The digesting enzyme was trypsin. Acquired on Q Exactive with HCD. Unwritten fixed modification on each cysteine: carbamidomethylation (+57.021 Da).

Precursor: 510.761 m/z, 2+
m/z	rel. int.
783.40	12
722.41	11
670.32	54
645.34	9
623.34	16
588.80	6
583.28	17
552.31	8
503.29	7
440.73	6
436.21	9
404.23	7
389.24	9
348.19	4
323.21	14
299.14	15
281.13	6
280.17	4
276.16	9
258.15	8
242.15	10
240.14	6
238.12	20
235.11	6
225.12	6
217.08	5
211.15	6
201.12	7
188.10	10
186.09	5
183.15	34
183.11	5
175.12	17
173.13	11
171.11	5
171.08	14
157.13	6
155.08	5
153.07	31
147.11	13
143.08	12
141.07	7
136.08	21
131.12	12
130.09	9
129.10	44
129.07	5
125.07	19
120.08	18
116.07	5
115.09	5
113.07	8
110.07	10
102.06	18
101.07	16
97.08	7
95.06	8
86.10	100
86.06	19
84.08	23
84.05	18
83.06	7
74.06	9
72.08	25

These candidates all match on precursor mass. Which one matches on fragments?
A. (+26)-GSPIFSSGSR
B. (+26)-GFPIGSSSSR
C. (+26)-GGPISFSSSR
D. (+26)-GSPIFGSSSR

The answer is (+26)-GGPISFSSSR, option C. Matching the b and y ions to the spectrum gives 3 for A, 3 for B, 9 for C and 4 for D.

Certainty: 85%
Interpreted peaks: b1 at 84.05; imm(L/I) at 86.10; a2 at 113.07; imm(F) at 120.08; b2 at 141.07; y1 at 175.12; b3 at 238.12; internal ISF at 348.19; y4 at 436.21; y8²⁺ at 440.73; y5 at 583.28; y6 at 670.32; y7 at 783.40